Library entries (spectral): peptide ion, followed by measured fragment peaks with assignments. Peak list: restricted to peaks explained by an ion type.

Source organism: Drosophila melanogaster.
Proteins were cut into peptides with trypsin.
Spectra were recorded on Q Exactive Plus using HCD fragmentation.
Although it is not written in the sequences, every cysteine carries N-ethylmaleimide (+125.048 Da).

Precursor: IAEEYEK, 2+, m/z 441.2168
84.045 6 E-H2O immonium
84.081 7 K-NH3 immonium
86.097 100 L/I immonium
102.056 3 E immonium
129.103 10 y1-H2O
130.087 3 y1-NH3
136.076 4 Y immonium
147.113 7 y1
157.134 20 a2
185.129 15 b2
201.087 2 AE internal
258.145 2 y2-H2O
276.156 4 y2
293.113 2 EY internal
330.130 2 AEE internal
439.219 5 y3
568.259 3 y4
679.294 2 y5-H2O
697.305 12 y5
768.342 17 y6
Posterior probability: 99%

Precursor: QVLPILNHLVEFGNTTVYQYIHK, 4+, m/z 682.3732
200.139 35 a2
210.124 11 b2-H2O
211.144 8 LP internal
228.134 27 b2
266.161 10 y2-H2O
284.172 25 y2
323.208 12 b3-H2O
341.218 15 b3
397.256 8 y3
426.224 15 y6²⁺
449.269 11 b8-H2O²⁺
475.759 9 y7²⁺
505.811 8 b9-H2O²⁺
560.319 21 y4
597.319 13 y20⁴⁺
597.570 17 y20⁴⁺ iso1
619.867 15 b11-H2O²⁺
671.351 8 y5-NH3
677.870 10 p-H2O⁴⁺
678.120 14 p-NH3⁴⁺
721.912 11 b13-H2O²⁺
760.472 8 b7-H2O
778.933 15 b14-H2O²⁺
796.090 16 y20³⁺
849.928 10 y14²⁺
851.441 100 y6
950.510 51 y7
1051.558 29 y8
1152.606 10 y9
Posterior probability: 99%

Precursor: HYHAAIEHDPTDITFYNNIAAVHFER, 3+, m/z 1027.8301
273.135 28 a2
301.130 65 b2
420.179 24 b3-H2O
438.189 11 b3
451.231 22 y3
509.228 11 b4
537.743 17 b9²⁺
580.263 14 b5
588.290 67 y4
687.359 26 y5
693.346 17 b6
694.305 56 b12²⁺
741.370 10 y6-NH3
750.849 37 b13²⁺
758.396 42 y6
792.366 39 b14-H2O²⁺
801.370 28 b14²⁺
822.391 14 b7
829.432 100 y7
847.944 9 y14²⁺
865.900 32 b15-H2O²⁺
874.906 26 b15²⁺
927.785 10 y24³⁺
942.518 25 y8
956.436 23 b16²⁺
959.451 11 b8
1004.502 32 y17²⁺
1013.460 23 b17²⁺
1021.825 24 p-H2O³⁺
1022.154 57 p-NH3³⁺
1056.566 26 y9
1070.481 38 b18²⁺
1074.477 53 b9
1127.022 36 b19²⁺
1130.540 12 y19²⁺
1162.542 25 b20²⁺
1170.602 56 y10
1198.059 22 b21²⁺
1247.595 15 b22²⁺
1287.129 11 y22²⁺
1316.633 15 y11-NH3
1322.649 19 y23²⁺
1333.667 50 y11
1387.604 14 b12
1391.175 52 y24²⁺
1480.735 30 y12
1500.687 15 b13
1581.783 32 y13
1694.872 12 y14
2007.990 17 y17
Posterior probability: 99%

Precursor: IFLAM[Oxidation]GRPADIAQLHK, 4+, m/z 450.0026
147.113 4 y1
157.134 9 LA-CO internal
185.129 6 LA internal
233.165 100 a2
261.160 33 b2
266.160 6 y2-H2O
284.172 7 y2
374.244 4 b3
394.218 4 b7-H2O²⁺
397.256 3 y3
475.254 6 y13³⁺
508.286 2 y4-NH3
512.949 6 y14³⁺
525.313 16 y4
561.972 3 y15³⁺
562.307 3 y15³⁺ iso1
596.352 5 y5
603.341 11 y11²⁺
644.861 6 y12-CH4SO²⁺
676.859 21 y12²⁺
680.379 15 y13-CH4SO²⁺
703.373 3 y13-H2O²⁺
703.871 4 y13-NH3²⁺
709.435 3 y6
712.378 39 y13²⁺
768.920 4 y14²⁺
769.424 5 y14²⁺ iso1
Posterior probability: 99%

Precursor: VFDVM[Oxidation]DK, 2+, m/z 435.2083
72.082 100 V immonium
84.082 4 K-NH3 immonium
88.040 2 D immonium
120.081 44 F immonium
129.103 7 y1-H2O
130.087 5 y1-NH3
147.113 7 y1
187.108 8 DV-CO internal
215.103 2 DV internal
219.150 46 a2
235.108 2 FD-CO internal
247.144 9 b2
262.140 3 y2
263.103 2 FD internal
345.178 2 y3-CH4SO
362.138 3 DVM[Oxidation] internal
362.170 2 b3
385.673 2 y6²⁺
409.176 4 y3
508.245 8 y4
559.273 12 y5-CH4SO
623.271 26 y5
706.341 4 y6-CH4SO
770.339 10 y6
Posterior probability: 99%

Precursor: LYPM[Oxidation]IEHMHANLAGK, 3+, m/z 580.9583
129.103 9 y1-H2O
130.087 4 y1-NH3
136.076 69 Y immonium
147.113 4 y1
204.134 11 y2
245.096 12 PM[Oxidation] internal
249.160 75 a2
275.172 7 y3
277.155 15 b2
355.701 4 y7²⁺
358.179 3 PM[Oxidation]I internal
421.222 3 y8²⁺
487.224 3 PM[Oxidation]IE internal
488.908 100 y13³⁺
489.751 3 y9²⁺
502.299 4 y5
543.262 6 y14³⁺
573.337 8 y6
610.814 9 y11²⁺
624.282 5 PM[Oxidation]IEH internal
652.334 5 y12-CH4SO²⁺
684.333 10 y12²⁺
700.859 38 y13-CH4SO²⁺
710.396 8 y7
723.853 4 y13-H2O²⁺
724.352 5 y13-NH3²⁺
732.859 85 y13²⁺
755.320 3 PM[Oxidation]IEHM internal
814.391 4 y14²⁺
841.436 4 y8
978.495 4 y9
1107.535 4 y10
1220.625 3 y11
Posterior probability: 99%